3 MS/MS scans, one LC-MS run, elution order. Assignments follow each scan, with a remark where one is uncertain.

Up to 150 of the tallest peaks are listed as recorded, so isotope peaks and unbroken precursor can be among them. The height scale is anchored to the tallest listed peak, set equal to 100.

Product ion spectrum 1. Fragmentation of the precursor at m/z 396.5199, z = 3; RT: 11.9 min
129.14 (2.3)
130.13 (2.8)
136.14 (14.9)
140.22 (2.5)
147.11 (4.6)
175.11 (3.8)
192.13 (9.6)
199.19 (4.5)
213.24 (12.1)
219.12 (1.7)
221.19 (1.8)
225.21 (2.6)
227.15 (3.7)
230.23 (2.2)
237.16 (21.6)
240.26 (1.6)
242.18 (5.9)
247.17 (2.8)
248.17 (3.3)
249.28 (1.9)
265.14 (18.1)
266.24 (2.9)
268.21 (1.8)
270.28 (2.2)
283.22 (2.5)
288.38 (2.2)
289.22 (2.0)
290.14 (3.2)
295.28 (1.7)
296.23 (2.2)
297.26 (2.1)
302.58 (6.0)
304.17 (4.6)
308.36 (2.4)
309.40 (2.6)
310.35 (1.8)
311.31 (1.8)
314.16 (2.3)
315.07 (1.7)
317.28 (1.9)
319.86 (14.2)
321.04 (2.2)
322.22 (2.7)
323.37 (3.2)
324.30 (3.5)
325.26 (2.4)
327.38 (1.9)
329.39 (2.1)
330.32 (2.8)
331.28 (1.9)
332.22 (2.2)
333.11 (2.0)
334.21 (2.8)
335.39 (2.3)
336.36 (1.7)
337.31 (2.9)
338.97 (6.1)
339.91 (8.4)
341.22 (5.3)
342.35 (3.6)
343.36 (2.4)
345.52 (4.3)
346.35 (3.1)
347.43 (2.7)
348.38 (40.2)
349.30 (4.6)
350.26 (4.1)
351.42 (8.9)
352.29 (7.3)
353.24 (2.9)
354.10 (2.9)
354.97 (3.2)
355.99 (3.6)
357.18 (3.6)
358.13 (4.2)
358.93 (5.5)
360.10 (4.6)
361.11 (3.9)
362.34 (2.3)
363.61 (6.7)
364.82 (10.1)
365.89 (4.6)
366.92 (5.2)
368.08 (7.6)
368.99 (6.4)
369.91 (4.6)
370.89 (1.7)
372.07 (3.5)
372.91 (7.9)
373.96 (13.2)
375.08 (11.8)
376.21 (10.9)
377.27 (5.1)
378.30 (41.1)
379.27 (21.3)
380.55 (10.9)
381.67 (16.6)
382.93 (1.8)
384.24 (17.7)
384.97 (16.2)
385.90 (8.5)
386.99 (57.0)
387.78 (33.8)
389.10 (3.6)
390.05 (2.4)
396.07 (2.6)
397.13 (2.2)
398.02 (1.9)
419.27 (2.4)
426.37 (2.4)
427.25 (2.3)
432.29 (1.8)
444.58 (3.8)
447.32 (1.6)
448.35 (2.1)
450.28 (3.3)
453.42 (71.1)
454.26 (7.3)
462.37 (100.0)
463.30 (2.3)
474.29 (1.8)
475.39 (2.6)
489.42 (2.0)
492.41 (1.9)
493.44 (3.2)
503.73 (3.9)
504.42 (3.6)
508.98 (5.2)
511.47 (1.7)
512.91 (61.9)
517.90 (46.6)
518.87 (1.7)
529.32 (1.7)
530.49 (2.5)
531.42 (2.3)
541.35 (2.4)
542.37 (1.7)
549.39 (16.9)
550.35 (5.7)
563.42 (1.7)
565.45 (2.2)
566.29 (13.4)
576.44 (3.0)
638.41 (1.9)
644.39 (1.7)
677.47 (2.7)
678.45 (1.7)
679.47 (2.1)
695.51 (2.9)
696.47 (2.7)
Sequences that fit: {"YTQ(deam)VGPDHNR": "95%"}
Assigned peaks:
* 136.14 = immonium Y
* 175.11 = y1
* 237.16 = a2
* 265.14 = b2
* 319.86 = y5²⁺
* 348.38 = y6²⁺
* 381.67 = b7²⁺
* 462.37 = y8²⁺
* 512.91 = y9²⁺

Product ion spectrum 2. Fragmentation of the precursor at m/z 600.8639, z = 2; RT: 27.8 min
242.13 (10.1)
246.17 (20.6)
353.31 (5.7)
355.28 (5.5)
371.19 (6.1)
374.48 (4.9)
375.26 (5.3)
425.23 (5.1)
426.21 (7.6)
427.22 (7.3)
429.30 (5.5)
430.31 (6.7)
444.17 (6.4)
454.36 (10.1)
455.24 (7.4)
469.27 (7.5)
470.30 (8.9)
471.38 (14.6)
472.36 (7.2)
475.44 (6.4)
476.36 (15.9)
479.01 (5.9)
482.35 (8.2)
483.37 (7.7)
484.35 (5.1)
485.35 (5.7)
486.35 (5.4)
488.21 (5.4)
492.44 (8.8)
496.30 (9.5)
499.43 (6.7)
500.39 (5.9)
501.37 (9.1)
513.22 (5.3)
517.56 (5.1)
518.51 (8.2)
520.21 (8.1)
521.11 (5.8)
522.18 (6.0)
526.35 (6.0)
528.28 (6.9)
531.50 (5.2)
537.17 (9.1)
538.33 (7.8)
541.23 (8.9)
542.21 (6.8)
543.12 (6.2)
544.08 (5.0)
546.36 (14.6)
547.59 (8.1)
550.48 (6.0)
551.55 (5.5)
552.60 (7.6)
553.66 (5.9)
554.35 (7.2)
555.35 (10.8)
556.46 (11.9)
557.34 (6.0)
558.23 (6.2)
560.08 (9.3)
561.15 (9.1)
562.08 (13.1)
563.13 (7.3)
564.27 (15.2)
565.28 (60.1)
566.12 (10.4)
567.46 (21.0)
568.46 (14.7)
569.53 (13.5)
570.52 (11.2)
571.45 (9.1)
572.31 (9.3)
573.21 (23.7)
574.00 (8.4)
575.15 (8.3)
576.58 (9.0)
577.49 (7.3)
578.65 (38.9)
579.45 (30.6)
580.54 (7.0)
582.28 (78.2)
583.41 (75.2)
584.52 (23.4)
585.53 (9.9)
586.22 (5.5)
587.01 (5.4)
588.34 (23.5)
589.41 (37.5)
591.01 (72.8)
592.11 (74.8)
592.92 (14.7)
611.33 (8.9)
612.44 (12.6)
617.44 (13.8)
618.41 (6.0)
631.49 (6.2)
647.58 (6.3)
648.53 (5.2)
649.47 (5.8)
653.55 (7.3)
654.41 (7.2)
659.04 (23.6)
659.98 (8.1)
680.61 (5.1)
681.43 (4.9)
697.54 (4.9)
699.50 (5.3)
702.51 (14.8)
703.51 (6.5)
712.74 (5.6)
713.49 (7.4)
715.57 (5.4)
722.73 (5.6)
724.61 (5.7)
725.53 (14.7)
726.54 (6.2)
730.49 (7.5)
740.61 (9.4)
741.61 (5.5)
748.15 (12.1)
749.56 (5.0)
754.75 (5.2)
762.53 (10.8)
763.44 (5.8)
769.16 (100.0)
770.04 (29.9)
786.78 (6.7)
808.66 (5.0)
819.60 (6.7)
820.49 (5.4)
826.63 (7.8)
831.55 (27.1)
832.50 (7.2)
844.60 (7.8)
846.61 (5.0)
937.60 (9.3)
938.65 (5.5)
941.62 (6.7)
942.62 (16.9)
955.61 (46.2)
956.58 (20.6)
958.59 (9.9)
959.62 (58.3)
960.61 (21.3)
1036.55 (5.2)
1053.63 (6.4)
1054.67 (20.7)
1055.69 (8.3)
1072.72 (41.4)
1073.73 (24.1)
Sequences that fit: {"KIQEILTQ(deam)VK": "99%"}
Assigned peaks:
* 242.13 = b2
* 246.17 = y2
* 353.31 = b3-NH3
* 375.26 = y3
* 471.38 = a4
* 476.36 = y4
* 482.35 = b4-NH3
* 499.43 = b4
* 589.41 = y5
* 592.11 = precursor-H2O²⁺
* 612.44 = b5
* 702.51 = y6
* 703.51 = y6+i
* 725.53 = b6
* 726.54 = b6+i
* 826.63 = b7
* 831.55 = y7
* 832.50 = y7+i
* 937.60 = b8-H2O
* 941.62 = y8-H2O
* 942.62 = y8-NH3
* 955.61 = b8
* 956.58 = b8+i
* 959.62 = y8
* 960.61 = y8+i
* 1054.67 = b9
* 1072.72 = y9
* 1073.73 = y9+i

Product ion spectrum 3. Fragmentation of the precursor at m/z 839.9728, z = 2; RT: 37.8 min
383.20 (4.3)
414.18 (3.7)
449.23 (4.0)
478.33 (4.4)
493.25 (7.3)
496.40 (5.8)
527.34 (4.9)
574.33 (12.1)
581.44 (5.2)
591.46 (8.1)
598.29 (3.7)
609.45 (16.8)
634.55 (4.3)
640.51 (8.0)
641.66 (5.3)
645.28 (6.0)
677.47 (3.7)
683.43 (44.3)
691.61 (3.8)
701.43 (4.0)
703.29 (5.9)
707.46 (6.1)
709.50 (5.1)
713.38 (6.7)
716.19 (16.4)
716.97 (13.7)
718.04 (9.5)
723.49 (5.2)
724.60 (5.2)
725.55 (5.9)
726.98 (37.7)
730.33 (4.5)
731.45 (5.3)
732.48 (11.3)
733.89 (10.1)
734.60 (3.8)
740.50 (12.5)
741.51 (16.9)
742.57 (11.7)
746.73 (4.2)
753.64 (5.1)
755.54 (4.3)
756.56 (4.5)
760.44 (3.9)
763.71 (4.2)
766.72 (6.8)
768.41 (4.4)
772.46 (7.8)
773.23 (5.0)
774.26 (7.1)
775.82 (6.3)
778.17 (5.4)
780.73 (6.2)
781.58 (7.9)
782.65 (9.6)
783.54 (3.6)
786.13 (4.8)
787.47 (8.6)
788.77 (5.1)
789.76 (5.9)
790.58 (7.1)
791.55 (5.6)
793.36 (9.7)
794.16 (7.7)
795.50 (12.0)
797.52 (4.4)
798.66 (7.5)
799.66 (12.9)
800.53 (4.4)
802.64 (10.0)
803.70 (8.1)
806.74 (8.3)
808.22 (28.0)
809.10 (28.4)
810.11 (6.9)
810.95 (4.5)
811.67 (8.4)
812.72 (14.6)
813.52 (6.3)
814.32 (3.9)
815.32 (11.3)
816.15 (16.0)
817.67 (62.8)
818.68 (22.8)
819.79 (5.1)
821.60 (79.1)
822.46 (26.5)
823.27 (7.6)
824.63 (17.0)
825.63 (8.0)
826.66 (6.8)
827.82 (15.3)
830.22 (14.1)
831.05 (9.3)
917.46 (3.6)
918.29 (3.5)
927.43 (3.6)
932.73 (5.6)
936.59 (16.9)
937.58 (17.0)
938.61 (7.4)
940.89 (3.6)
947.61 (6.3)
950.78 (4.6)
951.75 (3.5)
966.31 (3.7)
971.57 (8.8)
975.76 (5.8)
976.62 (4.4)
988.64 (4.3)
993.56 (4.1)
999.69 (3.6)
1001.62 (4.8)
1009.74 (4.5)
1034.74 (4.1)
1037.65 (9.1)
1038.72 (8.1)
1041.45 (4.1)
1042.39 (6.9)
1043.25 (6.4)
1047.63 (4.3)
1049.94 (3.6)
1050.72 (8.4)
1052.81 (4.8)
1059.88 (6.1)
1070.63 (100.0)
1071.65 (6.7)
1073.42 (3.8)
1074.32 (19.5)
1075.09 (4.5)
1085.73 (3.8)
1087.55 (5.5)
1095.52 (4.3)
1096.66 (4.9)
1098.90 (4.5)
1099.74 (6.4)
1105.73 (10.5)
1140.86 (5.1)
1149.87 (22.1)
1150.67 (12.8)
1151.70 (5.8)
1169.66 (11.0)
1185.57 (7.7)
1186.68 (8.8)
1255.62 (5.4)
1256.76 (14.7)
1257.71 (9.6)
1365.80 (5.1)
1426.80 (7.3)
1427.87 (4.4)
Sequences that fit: {"LLSPVVPQISAPQSN(deam)K": "45%", "LLSPVVPQISAPQ(deam)SNK": "40%", "anything else": "15%"}
Same sequence; the site is what is uncertain.
Assigned peaks for the first candidate:
* 574.33 = y5
* 581.44 = a6
* 591.46 = b6-H2O
* 609.45 = b6
* 645.28 = y6
* 683.43 = y13²⁺
* 726.98 = y14²⁺
* 732.48 = y7
* 947.61 = b9
* 1034.74 = b10
* 1070.63 = y10
* 1071.65 = y10+i
* 1105.73 = b11
* 1169.66 = y11
* 1365.80 = y13

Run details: organism=Homo sapiens. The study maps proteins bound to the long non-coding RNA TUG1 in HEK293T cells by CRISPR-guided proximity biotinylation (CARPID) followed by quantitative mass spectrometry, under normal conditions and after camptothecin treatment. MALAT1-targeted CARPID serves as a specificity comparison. Cleavage enzyme: trypsin. Fragment tolerance: 0.5 m/z.